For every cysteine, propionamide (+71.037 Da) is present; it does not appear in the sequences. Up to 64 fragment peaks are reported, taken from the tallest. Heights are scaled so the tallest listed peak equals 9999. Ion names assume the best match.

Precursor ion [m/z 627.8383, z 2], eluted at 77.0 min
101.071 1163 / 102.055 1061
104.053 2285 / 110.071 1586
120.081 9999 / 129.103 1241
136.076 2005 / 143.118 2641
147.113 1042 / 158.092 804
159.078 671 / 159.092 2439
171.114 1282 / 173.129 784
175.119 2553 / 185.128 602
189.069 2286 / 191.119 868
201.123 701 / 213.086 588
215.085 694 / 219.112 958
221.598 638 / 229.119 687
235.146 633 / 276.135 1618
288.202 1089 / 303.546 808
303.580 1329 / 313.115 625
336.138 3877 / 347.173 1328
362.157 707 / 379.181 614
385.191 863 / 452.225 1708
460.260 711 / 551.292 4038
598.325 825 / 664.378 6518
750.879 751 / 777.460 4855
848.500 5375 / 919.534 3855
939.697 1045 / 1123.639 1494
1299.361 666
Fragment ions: 120.081 = immonium F; 664.378 = y5; 848.500 = y7; 777.460 = y6; 551.292 = y4; 336.138 = b3; 919.534 = y8; 175.119 = y1; 189.069 = b2; 104.053 = immonium M; 136.076 = immonium Y; 452.225 = y3; 276.135 = int(GFA); 1123.639 = y10; 347.173 = int(GFAA); 219.112 = int(FA); 191.119 = int(FA-28); 158.092 = y1-17; 185.128 = int(AL)
Top candidate: MGFAALLVNYR (prob. 99%)
Backbone bonds with an ion: 9 of 10 | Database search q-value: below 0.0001 | Source protein: Acylamino-acid-releasing enzyme (APEH, P80227) | Residues: 526-536 | Organism: Bos taurus | Observed mass: 1253.662 Da

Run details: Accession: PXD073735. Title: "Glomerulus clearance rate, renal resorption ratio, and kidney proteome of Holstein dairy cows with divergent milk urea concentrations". Species sampled: Bos taurus. Sample details: strain: German Holstein; material: kidney cortex and medulla; medium: total mixed ration, 15% crude protein. The peptides result from digestion with trypsin. Acquisition was done on Q Exactive HF.